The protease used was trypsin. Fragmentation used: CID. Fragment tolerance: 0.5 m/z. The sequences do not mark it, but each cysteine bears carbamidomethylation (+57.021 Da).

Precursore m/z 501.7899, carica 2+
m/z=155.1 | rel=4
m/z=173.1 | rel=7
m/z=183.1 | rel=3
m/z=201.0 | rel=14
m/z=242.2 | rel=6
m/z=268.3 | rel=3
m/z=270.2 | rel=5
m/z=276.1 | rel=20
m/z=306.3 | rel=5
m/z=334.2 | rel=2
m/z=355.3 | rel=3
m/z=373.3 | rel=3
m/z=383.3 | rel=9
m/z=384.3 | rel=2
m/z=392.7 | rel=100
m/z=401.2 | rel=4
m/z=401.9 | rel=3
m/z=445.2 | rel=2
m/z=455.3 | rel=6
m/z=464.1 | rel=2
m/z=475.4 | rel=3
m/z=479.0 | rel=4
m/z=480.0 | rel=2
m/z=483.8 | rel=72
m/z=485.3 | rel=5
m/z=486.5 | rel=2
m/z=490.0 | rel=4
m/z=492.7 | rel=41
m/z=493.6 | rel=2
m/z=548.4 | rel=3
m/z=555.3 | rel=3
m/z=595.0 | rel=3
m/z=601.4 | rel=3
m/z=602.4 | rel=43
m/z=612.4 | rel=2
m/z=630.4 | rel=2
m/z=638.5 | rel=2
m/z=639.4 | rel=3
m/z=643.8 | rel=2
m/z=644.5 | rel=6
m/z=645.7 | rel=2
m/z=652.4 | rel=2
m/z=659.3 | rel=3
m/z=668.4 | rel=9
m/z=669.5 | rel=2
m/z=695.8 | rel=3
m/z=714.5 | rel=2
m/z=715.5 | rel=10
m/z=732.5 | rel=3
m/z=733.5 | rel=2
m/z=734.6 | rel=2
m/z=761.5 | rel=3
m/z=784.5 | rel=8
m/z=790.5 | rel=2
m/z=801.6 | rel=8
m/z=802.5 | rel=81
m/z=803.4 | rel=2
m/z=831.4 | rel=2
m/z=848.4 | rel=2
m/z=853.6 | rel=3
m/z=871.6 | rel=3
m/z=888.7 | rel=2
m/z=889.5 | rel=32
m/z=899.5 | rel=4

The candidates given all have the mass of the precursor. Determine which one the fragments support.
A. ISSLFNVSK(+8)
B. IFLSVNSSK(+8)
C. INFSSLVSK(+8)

A. Matched b and y ion counts: 14 for A, 6 for B and 6 for C.

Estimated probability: 99%
Fragment ions: y1 (155.1) | y2 (242.2) | y4 (455.3) | y5 (602.4) | y6 (715.5) | y7 (802.5) | y8 (889.5) | y8 2+ (445.2) | b2 (201.0) | b4 (401.2) | b5 (548.4) | b7 (761.5) | b8 (848.4) | y7-H2O (784.5) | y8-H2O (871.6) | b2-H2O (183.1) | b3-H2O (270.2) | b4-H2O (383.3) | b8-NH3 (831.4) | a2 (173.1) | a4 (373.3) | parent-H2O 2+ (492.7) | y7 isotope (803.4)